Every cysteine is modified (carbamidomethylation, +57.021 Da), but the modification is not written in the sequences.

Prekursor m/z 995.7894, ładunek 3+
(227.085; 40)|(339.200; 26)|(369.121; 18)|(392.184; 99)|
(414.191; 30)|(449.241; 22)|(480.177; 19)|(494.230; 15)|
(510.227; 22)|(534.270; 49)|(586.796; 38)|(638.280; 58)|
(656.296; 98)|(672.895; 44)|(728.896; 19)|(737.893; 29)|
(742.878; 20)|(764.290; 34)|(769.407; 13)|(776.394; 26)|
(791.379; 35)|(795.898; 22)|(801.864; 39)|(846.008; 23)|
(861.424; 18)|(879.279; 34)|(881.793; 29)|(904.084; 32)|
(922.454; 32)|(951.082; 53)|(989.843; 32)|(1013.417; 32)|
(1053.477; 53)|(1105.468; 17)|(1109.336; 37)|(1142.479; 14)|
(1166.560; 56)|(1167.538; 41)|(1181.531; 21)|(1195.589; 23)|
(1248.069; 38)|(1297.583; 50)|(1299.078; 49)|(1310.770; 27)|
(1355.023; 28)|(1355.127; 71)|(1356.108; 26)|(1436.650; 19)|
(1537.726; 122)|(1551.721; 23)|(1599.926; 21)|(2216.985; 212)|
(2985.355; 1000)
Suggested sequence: IYDTYIDEEELQACDHTILEICNK
Estimated probability: 90%
Runners-up: -
Mods: only the fixed ones | Molecular formula: C128H197N31O47S2 | Explained intensity: 57% | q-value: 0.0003 | Protein: Deoxyhypusine synthase-like protein (CC_0359, Q9AB72) | Position in protein: 149-172 | Residues the ladder does not order: T4-Y5, D7-E9, E10-I18, L19-E20, I21-K24
Fragment matches:
  534.270 y4
  776.394 y6
  922.454 y15++
  2216.985 y18
  1297.583 y21++
  1355.127 y22++
  1436.650 y23++
  392.184 b3
  656.296 b5
  1142.479 b9
  1105.468 b18++
  638.280 b5-H2O
  2985.355 precursor

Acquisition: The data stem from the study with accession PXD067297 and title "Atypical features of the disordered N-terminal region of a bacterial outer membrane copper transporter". The sample analysed here came from Caulobacter vibrioides NA1000. Conditions of this sample: strain: NA1000; medium: PYE. Proteins were cut into peptides with trypsin. MS used: timsTOF Pro.